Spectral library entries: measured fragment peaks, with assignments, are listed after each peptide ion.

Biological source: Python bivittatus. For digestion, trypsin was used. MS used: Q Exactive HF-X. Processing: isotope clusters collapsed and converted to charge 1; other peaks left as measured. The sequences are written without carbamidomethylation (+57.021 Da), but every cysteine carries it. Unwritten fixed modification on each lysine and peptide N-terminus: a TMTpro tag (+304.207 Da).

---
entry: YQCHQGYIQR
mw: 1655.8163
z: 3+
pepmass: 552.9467
peak_mz: [110.072, 112.087, 116.071, 120.081, 136.076, 155.093, 158.092, 175.119, 210.584, 230.170, 233.181, 265.155, 266.125, 268.140, 269.125, 270.102, 286.151, 298.097, 298.672, 303.178, 305.214, 323.225, 349.150, 358.188, 416.262, 417.725, 440.283, 442.273, 447.217, 460.233, 468.278, 485.304, 497.249, 568.342, 579.325, 596.337, 613.363, 636.346, 665.358, 715.371, 728.372, 746.394, 747.378, 748.849, 756.367, 764.406, 848.403, 865.429, 893.425, 901.464, 910.451, 1021.484, 1044.466, 1061.496, 1078.507, 1104.654, 1105.606, 1172.522, 1189.553, 1213.575, 1241.569, 1478.657, 1639.800, 1656.821]
relInt: [100, 5, 4, 9, 12, 5, 6, 37, 4, 4, 4, 5, 5, 4, 6, 5, 10, 4, 4, 6, 9, 12, 5, 20, 8, 4, 8, 7, 7, 10, 30, 9, 3, 5, 7, 35, 3, 73, 11, 5, 19, 7, 20, 8, 35, 53, 4, 29, 5, 34, 17, 13, 4, 15, 10, 10, 16, 4, 9, 10, 4, 4, 10, 16]
assignment: ["imm. H", "imm. R-NH3", null, null, "imm. Y", null, "y1-NH3", "y1", null, null, null, null, "internal HQ", null, null, "internal CH-CO", "y2-NH3", "internal CH", null, "y2", "cleaved tag", null, "internal QGY", null, "y3", null, "a1", null, "b4 2+", null, "b1", null, null, "a2", "y4", "b2", null, "y5", null, null, "a3", null, "y6-NH3", null, "b3", "y6", null, "a4", "b4", "y7", null, "b5", "y8-NH3", "y8", "b6", null, null, "y9-NH3", "y9", "a7", "b7", null, null, "parent"]
ID confidence: very strong, 99%

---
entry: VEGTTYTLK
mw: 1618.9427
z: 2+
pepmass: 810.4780
peak_mz: [173.149, 179.170, 230.170, 232.177, 233.180, 248.194, 305.214, 376.288, 388.287, 404.283, 434.257, 451.320, 505.332, 508.342, 533.326, 564.404, 590.347, 621.425, 663.400, 665.452, 691.395, 748.417, 764.445, 774.433, 792.442, 828.515, 927.509, 929.564, 932.513, 937.495, 955.506, 999.479, 1012.518, 1030.611, 1038.542, 1056.552, 1061.557, 1087.632, 1125.615, 1141.643, 1151.627, 1169.640, 1186.652, 1198.665, 1216.675, 1234.668, 1315.748, 1387.786, 1390.792, 1414.788, 1418.800, 1441.805, 1445.818, 1458.814, 1463.830, 1492.825, 1575.923, 1601.941, 1619.951]
relInt: [1, 1, 13, 2, 5, 1, 10, 10, 2, 21, 2, 24, 1, 2, 11, 10, 6, 1, 2, 12, 7, 1, 1, 4, 8, 8, 3, 6, 1, 4, 8, 2, 2, 2, 5, 12, 2, 9, 1, 1, 5, 7, 2, 2, 11, 1, 4, 2, 5, 2, 2, 4, 9, 31, 64, 1, 3, 5, 100]
assignment: [null, null, null, null, null, null, "cleaved tag", "a1", null, "b1", null, "y1", "a2", null, "b2", "y2", "b3", null, "a4", "y3", "b4", null, "a5", "b5-H2O", "b5", "y4", "a6", "y5", null, "b6-H2O", "b6", null, null, "y6", "b7-H2O", "b7", null, "y7", null, "a8", "b8-H2O", "b8", null, "y8-H2O", "y8", null, null, null, null, null, null, null, null, null, null, null, null, null, "parent"]
ID confidence: very strong, 99%

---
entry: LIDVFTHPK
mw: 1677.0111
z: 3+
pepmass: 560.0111
peak_mz: [110.072, 111.069, 120.081, 136.076, 167.093, 193.108, 195.088, 211.119, 230.170, 231.113, 232.177, 233.180, 235.119, 239.114, 249.123, 305.214, 322.240, 370.211, 387.236, 388.236, 388.288, 390.303, 392.247, 393.253, 418.298, 420.242, 451.320, 461.305, 497.801, 531.383, 534.119, 548.373, 607.373, 646.409, 649.410, 667.420, 685.431, 717.484, 718.486, 745.478, 761.293, 786.479, 864.552, 892.546, 893.549, 934.550, 949.560, 950.562, 966.602, 975.585, 976.588, 993.594, 994.597, 1033.619, 1130.651, 1261.726, 1357.745, 1505.881, 1517.884, 1522.901, 1679.019, 1779.995, 1893.077]
relInt: [76, 1, 22, 2, 2, 1, 1, 3, 5, 2, 1, 3, 2, 4, 1, 8, 1, 1, 1, 3, 6, 4, 1, 3, 14, 3, 24, 1, 1, 8, 1, 100, 2, 49, 1, 4, 9, 1, 2, 32, 1, 3, 3, 7, 11, 1, 1, 2, 1, 5, 9, 4, 8, 2, 2, 1, 1, 1, 5, 6, 5, 1, 1]
assignment: ["imm. H", null, "imm. F", null, null, null, null, "internal TH-CO", null, "internal FT-H2O", null, null, "internal HP", "internal TH", "internal FT", "cleaved tag", null, null, null, null, null, "a1", null, null, "b1", null, "y1", null, null, "b2", null, "y2", null, "b3", null, "y3-H2O", "y3", "a4", null, "b4", null, "y4", "a5", "b5", null, null, null, null, null, "b6-H2O", null, "b6", null, null, "b7", null, null, null, null, null, null, null, null]
ID confidence: very strong, 99%

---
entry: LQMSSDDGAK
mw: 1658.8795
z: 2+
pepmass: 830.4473
peak_mz: [110.072, 173.150, 175.119, 230.170, 232.177, 233.180, 248.194, 304.231, 305.214, 323.225, 348.257, 388.288, 390.304, 418.299, 451.320, 487.321, 518.363, 522.358, 546.358, 579.379, 649.404, 677.399, 694.406, 736.436, 764.430, 809.433, 812.426, 833.450, 851.462, 896.465, 927.399, 959.420, 966.489, 983.497, 1054.457, 1069.451, 1081.516, 1086.475, 1114.537, 1138.537, 1181.580, 1200.563, 1209.574, 1224.586, 1225.573, 1242.596, 1275.607, 1349.651, 1355.681, 1412.705, 1421.791, 1427.713, 1430.725, 1468.739, 1473.740, 1481.731, 1486.751, 1503.766, 1532.764, 1577.915, 1641.875, 1659.888]
relInt: [1, 3, 1, 21, 1, 2, 2, 1, 13, 2, 2, 3, 10, 27, 16, 1, 3, 4, 20, 32, 3, 11, 13, 1, 7, 4, 2, 1, 3, 7, 1, 1, 12, 11, 1, 3, 20, 1, 8, 4, 3, 2, 8, 2, 6, 7, 3, 1, 5, 1, 2, 1, 7, 2, 1, 1, 14, 95, 1, 5, 7, 100]
assignment: [null, null, null, null, null, null, null, null, "cleaved tag", null, null, null, "a1", "b1", "y1", null, "a2", "y2", "b2", "y3", "a3", "b3", "y4", "a4", "b4", "y5", null, "b5-H2O", "b5", "y6", null, null, "b6", "y7", null, null, "b7", null, "y8", "b8", "a9", null, "b9", "y9-H2O", "y9-NH3", "y9", null, null, null, null, null, null, null, null, null, null, null, null, null, null, null, "parent"]
ID confidence: very strong, 99%